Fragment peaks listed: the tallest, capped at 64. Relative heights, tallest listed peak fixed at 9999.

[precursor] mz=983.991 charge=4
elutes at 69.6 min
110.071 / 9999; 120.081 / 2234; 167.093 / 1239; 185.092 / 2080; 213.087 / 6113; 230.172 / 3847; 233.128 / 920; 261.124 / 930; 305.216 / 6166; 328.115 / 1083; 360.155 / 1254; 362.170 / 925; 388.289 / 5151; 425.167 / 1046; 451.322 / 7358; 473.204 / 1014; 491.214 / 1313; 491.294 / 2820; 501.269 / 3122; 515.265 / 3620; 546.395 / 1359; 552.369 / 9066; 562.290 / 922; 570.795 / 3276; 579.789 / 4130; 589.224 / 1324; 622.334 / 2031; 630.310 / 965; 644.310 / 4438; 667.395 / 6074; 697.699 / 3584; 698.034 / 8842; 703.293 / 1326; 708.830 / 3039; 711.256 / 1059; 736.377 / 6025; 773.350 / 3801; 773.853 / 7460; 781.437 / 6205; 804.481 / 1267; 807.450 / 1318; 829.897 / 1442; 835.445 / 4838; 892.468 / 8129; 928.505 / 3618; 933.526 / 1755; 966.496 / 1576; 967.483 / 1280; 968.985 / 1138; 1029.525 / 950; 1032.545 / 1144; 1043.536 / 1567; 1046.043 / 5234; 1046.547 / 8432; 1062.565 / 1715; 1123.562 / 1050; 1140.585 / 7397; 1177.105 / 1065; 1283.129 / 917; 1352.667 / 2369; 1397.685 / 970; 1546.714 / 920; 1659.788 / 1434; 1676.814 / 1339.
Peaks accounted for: 451.322: y1+ +K(tmtpro) | 552.369: y2+ +T | 667.395: y3+ +D | 781.437: y4+ +N | 928.505: y5+ +F | 1043.536: y6+ +D | 1140.585: y7+ +P | 570.795: y7++ | 1352.667: y9+ +PD | 491.294: b1+ +(tmtpro)-W | 622.334: b2+ +M | 736.377: b3+ +N | 835.445: b4+ +V | 892.468: b5+ +G | 1029.525: b6+ +H | 515.265: b6++ | 579.789: b7++ +E | 644.310: b8++ +E | 708.830: b9++ +E | 773.350: b10++ +E | 829.897: b11++ +L | 1046.043: b12++ +K(tmtpro) | 697.699: b12+++ | 1123.562: y7-NH3+ | 807.450: a4+ | 185.092: internal-PD-CO | 213.087: internal-PD | 233.128: internal-PY-CO | 261.124: internal-PY | 328.115: internal-DPD | 360.155: internal-PDF | 362.170: internal-PYT | 425.167: internal-PDPD | 491.214: internal-PYTE | 546.395: internal-LK(tmtpro) | 589.224: internal-PDFND | 703.293: internal-PYTEPD | 804.481: internal-EELK(tmtpro) | 110.071: immonium H | 120.081: immonium F | 305.216: whole tag | 698.034: b12+++ isotope | 1046.547: b12++ isotope
Best match: (tmtpro)-WMNVGHEEEELK(tmtpro)PYTEPDPDFNDTK(tmtpro)
Conf.: very strong, 99%
Elemental formula: C157[13C]21H265N35[15N]6O56S; Calculated monoisotopic mass: 3931.9396 Da; Explained intensity: 80%; From protein: Serine/threonine-protein kinase MARK1 (MARK1, Q9P0L2); Taxon: Homo sapiens; Order not fixed by the main ion series: P13-E16, P17-D18

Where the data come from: Species of origin: Homo sapiens. Sample details: material: cells. Digested with trypsin. Acquired with HCD fragmentation.